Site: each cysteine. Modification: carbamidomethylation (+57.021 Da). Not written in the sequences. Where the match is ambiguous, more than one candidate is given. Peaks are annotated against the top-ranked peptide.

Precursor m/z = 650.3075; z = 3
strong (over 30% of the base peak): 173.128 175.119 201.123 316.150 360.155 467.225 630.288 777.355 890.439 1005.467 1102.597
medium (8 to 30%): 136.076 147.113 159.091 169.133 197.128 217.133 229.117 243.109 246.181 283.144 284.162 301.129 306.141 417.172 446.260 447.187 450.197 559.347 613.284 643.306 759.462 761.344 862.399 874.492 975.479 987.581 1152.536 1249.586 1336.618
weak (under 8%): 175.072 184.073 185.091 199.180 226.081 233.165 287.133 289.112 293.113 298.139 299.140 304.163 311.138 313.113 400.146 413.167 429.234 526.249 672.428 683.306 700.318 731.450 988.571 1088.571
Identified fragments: y1 +R at 175.12 | y2 +E at 304.16 | y3 +Y at 467.23 | y4 +Y at 630.29 | y5 +F at 777.36 | y6 +I at 890.44 | y7 +D at 1005.47 | y8 +F at 1152.54 | y9 +P at 1249.59 | y10 +S at 1336.62 | b2 +SS at 175.07 | b3 +N at 289.11 | b4 +Q at 417.17 | y2-17 at 287.13 | y3-17 at 450.20 | b4-17 at 400.15 | internal PV-28 at 169.13 | internal SP at 185.09 | internal PV at 197.13 | internal DI-28 at 201.12 | internal DI at 229.12 | internal NQ at 243.11 | internal FY-28 at 283.14 | internal PVS at 284.16 | internal YE at 293.11 | internal FY at 311.14 | internal PFD at 360.16 | internal SPFD at 447.19 | internal PVSPFD at 643.31 | immonium Y at 136.08
ID: SSNQPVSPFDIFYYER (firm)
Molecular formula: C90H125N21O28 | Error: +0.2 ppm | Bonds covered: 13 of 15 | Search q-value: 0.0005 | Organism: Ovis aries | Order taken from the database: P5-V6

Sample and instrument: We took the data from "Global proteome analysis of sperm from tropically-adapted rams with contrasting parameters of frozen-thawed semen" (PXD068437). The biological material was derived from Ovis aries. Sample conditions: strain: hair sheep. Digest: trypsin. Spectrometer: Q Exactive Plus.